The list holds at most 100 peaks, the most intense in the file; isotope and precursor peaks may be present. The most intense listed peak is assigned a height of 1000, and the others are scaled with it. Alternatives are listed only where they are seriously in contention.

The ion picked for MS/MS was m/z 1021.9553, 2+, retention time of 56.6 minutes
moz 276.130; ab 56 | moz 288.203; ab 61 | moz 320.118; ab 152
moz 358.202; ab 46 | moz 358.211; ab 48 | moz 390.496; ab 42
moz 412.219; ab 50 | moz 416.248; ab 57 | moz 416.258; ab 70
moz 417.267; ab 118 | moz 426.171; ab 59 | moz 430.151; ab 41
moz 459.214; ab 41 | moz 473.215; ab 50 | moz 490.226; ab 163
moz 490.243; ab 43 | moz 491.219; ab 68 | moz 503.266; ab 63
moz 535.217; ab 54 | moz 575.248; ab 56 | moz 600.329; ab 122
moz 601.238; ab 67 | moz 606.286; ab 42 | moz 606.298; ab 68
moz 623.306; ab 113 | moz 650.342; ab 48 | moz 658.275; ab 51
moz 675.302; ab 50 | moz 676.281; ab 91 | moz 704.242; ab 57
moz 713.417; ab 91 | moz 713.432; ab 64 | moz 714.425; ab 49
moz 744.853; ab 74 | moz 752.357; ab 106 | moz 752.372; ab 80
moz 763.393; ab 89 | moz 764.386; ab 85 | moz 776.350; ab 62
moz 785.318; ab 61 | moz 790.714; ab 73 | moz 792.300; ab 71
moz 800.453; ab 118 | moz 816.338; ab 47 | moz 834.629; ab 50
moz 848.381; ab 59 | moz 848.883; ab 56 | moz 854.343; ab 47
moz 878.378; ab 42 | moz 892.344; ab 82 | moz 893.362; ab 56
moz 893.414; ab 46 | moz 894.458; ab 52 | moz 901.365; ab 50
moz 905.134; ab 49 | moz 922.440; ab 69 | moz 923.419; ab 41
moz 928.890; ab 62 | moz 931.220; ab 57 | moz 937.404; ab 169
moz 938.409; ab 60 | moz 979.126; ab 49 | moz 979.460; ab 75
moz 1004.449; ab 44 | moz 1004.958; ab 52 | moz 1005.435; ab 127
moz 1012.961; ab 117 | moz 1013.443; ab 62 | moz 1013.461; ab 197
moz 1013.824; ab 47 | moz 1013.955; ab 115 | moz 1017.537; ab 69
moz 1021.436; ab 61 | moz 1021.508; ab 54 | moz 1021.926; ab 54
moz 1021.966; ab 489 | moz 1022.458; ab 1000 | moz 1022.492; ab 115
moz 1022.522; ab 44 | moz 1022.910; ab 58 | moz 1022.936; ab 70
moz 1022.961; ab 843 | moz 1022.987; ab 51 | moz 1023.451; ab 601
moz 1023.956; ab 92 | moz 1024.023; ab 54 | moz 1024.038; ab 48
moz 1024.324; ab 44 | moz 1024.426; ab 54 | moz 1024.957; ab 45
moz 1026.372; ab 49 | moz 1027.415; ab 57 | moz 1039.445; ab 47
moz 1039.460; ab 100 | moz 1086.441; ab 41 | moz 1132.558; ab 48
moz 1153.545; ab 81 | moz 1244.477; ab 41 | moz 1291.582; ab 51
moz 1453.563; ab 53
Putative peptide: SLFQFEC[+57.0215]DSESPTVQLR
Assignment confidence: possible, 55%
Labelled peaks: 288.203 y_2; 416.258 y_3; 459.214 b_4-NH3; 606.298 b_5-NH3; 623.306 b_5; 713.432 y_6; 752.357 b_6; 800.453 y_7; 848.381 y_14++; 848.883 y_14++ 13C; 1012.961 p-H2O++; 1013.461 p-NH3++; 1013.955 p-NH3++ 13C; 1021.966 p++; 1027.415 b_8; 1291.582 y_11

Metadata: Recorded for this sample: organism: Macaca fascicularis; material: sperm. Cleaved with trypsin. Source instrument: timsTOF Pro.